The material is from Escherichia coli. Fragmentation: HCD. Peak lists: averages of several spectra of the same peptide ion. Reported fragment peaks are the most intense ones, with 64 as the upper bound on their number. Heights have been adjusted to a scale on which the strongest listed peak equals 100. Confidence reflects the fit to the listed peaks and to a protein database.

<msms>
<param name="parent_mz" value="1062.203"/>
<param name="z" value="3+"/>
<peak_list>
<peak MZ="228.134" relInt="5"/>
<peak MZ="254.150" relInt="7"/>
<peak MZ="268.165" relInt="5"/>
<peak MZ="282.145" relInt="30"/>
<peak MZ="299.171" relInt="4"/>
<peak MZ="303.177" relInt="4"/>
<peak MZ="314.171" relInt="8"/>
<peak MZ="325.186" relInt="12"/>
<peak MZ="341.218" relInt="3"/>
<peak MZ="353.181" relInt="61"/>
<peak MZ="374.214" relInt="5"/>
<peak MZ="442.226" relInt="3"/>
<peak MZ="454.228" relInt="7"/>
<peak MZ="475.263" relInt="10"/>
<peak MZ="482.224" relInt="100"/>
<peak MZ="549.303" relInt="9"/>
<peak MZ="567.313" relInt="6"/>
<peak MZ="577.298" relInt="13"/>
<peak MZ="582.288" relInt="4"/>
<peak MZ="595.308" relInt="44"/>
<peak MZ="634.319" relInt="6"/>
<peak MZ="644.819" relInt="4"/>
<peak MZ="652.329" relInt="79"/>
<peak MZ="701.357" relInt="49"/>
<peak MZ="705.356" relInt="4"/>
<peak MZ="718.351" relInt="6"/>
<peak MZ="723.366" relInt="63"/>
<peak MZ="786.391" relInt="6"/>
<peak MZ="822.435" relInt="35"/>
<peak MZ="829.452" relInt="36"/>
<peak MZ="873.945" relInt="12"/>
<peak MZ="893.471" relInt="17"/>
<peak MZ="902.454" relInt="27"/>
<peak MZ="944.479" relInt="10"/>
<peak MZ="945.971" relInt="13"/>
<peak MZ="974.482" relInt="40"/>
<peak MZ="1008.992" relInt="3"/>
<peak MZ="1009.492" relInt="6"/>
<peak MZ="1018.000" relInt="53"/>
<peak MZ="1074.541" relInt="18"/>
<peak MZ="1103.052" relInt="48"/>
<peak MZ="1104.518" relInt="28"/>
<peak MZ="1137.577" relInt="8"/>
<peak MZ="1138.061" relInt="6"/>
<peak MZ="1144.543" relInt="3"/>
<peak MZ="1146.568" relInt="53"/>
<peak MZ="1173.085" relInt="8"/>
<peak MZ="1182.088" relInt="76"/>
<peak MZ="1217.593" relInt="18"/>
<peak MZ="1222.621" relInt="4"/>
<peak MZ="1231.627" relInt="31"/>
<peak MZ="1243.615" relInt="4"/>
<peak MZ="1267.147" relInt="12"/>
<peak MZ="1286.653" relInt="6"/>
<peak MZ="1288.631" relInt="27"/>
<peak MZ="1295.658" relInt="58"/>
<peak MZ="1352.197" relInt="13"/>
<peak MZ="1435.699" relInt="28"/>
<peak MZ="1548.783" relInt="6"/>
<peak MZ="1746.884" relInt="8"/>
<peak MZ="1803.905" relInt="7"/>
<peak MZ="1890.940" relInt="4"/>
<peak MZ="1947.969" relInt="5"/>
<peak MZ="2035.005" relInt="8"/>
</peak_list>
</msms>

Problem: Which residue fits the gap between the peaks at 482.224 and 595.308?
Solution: Gap of 113.084 observed, consistent with residue mass 113.084 for leucine or isoleucine (L/I).

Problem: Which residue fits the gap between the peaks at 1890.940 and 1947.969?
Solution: Observed difference: 57.029. Matching residue: glycine (G). Residue mass: 57.021.

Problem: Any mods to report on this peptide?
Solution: Yes: cyclisation to pyroglutamate on Q1 and carbamidomethylation on C24.

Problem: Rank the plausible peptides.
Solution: Q(pyro)AVAEIGAVASGISGSGPTLFALC(cam)DKPETAQR (prob. 99%)

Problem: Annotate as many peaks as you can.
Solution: 228.134 -> GAV internal, 254.150 -> a3+, 282.145 -> b3+, 299.171 -> GAVA internal, 303.177 -> y2+, 314.171 -> AEI internal, 325.186 -> a4+, 341.218 -> IGAV internal, 353.181 -> b4+, 374.214 -> y3+, 454.228 -> a5+, 475.263 -> y4+, 482.224 -> b5+, 567.313 -> a6+, 577.298 -> b6-H2O+, 595.308 -> b6+, 634.319 -> b7-H2O+, 644.819 -> y11++, 652.329 -> b7+, 701.357 -> y6+, 705.356 -> b8-H2O+, 718.351 -> y12++, 723.366 -> b8+, 822.435 -> b9+, 829.452 -> y7+, 873.945 -> y15++, 893.471 -> b10+, 902.454 -> y16++, 944.479 -> y8+, 945.971 -> y17++, 974.482 -> y18++, 1008.992 -> y19-H2O++, 1009.492 -> y19-NH3++, 1018.000 -> y19++, 1074.541 -> y20++, 1103.052 -> y21++, 1104.518 -> y9+, 1138.061 -> y22-NH3++, 1146.568 -> y22++, 1173.085 -> y23-H2O++, 1182.088 -> y23++, 1217.593 -> y10+, 1222.621 -> y24-H2O++, 1231.627 -> y24++, 1267.147 -> y25++, 1286.653 -> y26-H2O++, 1288.631 -> y11+, 1295.658 -> y26++, 1352.197 -> y27++, 1435.699 -> y12+, 1548.783 -> y13+, 1746.884 -> y15+, 1803.905 -> y16+, 1890.940 -> y17+, 1947.969 -> y18+, 2035.005 -> y19+

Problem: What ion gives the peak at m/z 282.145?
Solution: m/z 282.145 is assigned as b3+, that is, the first 3 residues (QAV), charge 1+.